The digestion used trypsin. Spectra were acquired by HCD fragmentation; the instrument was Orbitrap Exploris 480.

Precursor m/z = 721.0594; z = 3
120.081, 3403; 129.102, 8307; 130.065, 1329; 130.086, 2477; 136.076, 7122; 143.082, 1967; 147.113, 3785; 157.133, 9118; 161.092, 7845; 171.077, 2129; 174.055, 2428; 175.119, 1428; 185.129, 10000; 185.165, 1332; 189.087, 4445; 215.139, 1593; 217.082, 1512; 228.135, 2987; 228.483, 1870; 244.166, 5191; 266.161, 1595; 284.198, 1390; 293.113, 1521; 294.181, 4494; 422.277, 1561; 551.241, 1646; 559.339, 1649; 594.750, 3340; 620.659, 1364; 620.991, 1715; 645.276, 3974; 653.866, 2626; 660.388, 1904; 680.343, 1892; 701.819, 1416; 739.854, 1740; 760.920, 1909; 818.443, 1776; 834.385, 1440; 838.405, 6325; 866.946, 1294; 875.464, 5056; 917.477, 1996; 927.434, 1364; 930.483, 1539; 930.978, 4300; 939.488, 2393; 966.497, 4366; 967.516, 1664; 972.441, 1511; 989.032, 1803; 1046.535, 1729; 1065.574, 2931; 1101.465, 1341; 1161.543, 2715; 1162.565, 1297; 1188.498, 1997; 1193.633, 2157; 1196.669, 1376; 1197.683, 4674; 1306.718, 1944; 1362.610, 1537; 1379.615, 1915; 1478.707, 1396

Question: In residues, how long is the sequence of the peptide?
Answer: Length: 21 residues.

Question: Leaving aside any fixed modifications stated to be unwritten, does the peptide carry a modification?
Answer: The answer is no.

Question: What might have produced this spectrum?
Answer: ALVQNDTLLQVKGTGANGSFK
How sure: 0.99
Alternative assignments: none close

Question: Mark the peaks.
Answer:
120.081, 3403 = Imm-F; 129.102, 8307 = y1-H2O; 130.065, 1329 = ?; 130.086, 2477 = y1-NH3; 136.076, 7122 = ?; 143.082, 1967 = ?; 147.113, 3785 = y1; 157.133, 9118 = a2; 161.092, 7845 = ?; 171.077, 2129 = ?; 174.055, 2428 = ?; 175.119, 1428 = ?; 185.129, 10000 = b2; 185.165, 1332 = ?; 189.087, 4445 = internal DT-CO; 215.139, 1593 = internal TL; 217.082, 1512 = internal DT; 228.135, 2987 = internal VQ; 228.483, 1870 = ?; 244.166, 5191 = ?; 266.161, 1595 = ?; 284.198, 1390 = b3; 293.113, 1521 = ?; 294.181, 4494 = y2; 422.277, 1561 = ?; 551.241, 1646 = ?; 559.339, 1649 = ?; 594.750, 3340 = ?; 620.659, 1364 = ?; 620.991, 1715 = ?; 645.276, 3974 = ?; 653.866, 2626 = y13^2; 660.388, 1904 = ?; 680.343, 1892 = y7; 701.819, 1416 = ?; 739.854, 1740 = ?; 760.920, 1909 = y15^2; 818.443, 1776 = y16^2; 834.385, 1440 = ?; 838.405, 6325 = y9; 866.946, 1294 = y17-NH3^2; 875.464, 5056 = y17^2; 917.477, 1996 = ?; 927.434, 1364 = ?; 930.483, 1539 = y18-H2O^2; 930.978, 4300 = y18-NH3^2; 939.488, 2393 = y18^2; 966.497, 4366 = y10; 967.516, 1664 = ?; 972.441, 1511 = ?; 989.032, 1803 = y19^2; 1046.535, 1729 = ?; 1065.574, 2931 = y11; 1101.465, 1341 = ?; 1161.543, 2715 = ?; 1162.565, 1297 = ?; 1188.498, 1997 = ?; 1193.633, 2157 = y12; 1196.669, 1376 = ?; 1197.683, 4674 = ?; 1306.718, 1944 = y13; 1362.610, 1537 = ?; 1379.615, 1915 = ?; 1478.707, 1396 = ?

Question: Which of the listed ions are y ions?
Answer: y1, y2, y7, y9, y10, y11, y12, y13, y15, y16, y17, y18 and y19.

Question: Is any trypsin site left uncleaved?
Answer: 1, namely after K12.